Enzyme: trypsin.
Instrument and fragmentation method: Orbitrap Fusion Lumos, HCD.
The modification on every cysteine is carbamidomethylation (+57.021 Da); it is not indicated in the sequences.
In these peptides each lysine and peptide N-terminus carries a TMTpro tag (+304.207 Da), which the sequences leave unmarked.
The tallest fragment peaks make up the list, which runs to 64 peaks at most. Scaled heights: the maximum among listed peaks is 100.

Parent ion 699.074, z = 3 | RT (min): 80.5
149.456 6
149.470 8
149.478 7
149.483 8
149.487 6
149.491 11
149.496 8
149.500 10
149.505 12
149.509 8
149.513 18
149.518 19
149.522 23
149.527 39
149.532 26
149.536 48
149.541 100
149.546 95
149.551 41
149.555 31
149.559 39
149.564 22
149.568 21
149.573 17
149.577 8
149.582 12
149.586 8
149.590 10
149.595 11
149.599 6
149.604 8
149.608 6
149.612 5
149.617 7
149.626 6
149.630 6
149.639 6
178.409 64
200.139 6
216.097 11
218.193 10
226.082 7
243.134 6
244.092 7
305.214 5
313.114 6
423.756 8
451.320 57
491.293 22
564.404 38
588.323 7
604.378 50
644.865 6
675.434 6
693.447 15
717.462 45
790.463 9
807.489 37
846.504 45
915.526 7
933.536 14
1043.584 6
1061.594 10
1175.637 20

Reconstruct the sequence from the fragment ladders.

The uncharged mass of the precursor at m/z 699.074 (3+) is 2094.200 Da.

The y ladder begins at 19.018 (water plus a proton) and is read from the C-terminus:
y1 451.320: +432.302 = K(+304.21)
y2 564.404: +113.084 = L/I
y3 693.447: +129.043 = E
y4 807.489: +114.042 = N
Last y -> MH+ (whole peptide): 1287.72 = a stretch that the mass alone does not identify

From the N-terminus, the b series, with one proton (1.007) as its origin:
b1 491.293: +490.286 = W with the terminal +304.21
b2 604.378: +113.085 = L/I
b3 717.462: +113.084 = L/I
b4 846.504: +129.042 = E
b5 933.536: +87.032 = S
b6 1061.594: +128.058 = Q
b7 1175.637: +114.043 = N

Across the two ladders, b 1175.637 to the complement of y 807.489: 113.09 = L/I

The matched sequence, WILESQNINELK, has a theoretical mass of 2094.197 Da. The ladders do not distinguish L from I.

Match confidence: high, 99%
Ions assigned:
m/z 451.32: y1
m/z 604.38: b2
m/z 846.50: b4
m/z 717.46: b3
m/z 564.40: y2
m/z 807.49: y4
m/z 491.29: b1
m/z 1175.64: b7
m/z 693.45: y3
m/z 933.54: b5
m/z 1061.59: b6
m/z 790.46: y4-NH3
m/z 915.53: b5-H2O
m/z 675.43: y3-H2O
m/z 1043.58: b6-H2O
m/z 305.21: tag ion